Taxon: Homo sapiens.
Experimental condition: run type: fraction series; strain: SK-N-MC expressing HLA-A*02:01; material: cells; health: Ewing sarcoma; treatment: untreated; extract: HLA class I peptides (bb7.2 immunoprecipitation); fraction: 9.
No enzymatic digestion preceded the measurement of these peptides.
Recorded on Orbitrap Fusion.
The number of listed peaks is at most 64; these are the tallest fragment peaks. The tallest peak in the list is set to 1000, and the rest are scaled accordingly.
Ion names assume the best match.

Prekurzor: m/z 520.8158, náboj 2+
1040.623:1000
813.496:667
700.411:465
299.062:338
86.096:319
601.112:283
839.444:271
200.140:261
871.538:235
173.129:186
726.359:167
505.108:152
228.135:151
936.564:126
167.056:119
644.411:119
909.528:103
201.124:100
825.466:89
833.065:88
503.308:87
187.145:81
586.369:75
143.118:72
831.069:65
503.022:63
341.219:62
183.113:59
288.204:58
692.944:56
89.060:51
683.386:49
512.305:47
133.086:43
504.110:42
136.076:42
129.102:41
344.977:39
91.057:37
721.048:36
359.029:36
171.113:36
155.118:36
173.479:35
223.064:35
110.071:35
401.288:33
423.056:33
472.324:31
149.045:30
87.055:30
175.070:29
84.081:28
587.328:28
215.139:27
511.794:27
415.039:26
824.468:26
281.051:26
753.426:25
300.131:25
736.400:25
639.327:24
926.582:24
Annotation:
- 86.096: immonium L/I
- 87.055: a1
- 200.140: a2
- 228.135: b2
- 288.204: y2
- 300.131: internal-NNA
- 341.219: b3
- 401.288: y3
- 472.324: y4
- 512.305: prec-NH3++
- 586.369: y5
- 683.386: y6-NH3
- 700.411: y6
- 736.400: b7-NH3
- 753.426: b7
- 813.496: y7
- 909.528: b8
- 926.582: y8
- 1040.623: prec
Candidate sequences:
  NLLNNAIRL	99%
Calculated mass: 1039.6138 Da
Precursor error: +3.1 ppm
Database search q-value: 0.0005
Taxon: Homo sapiens
Observed mass: 1039.617 Da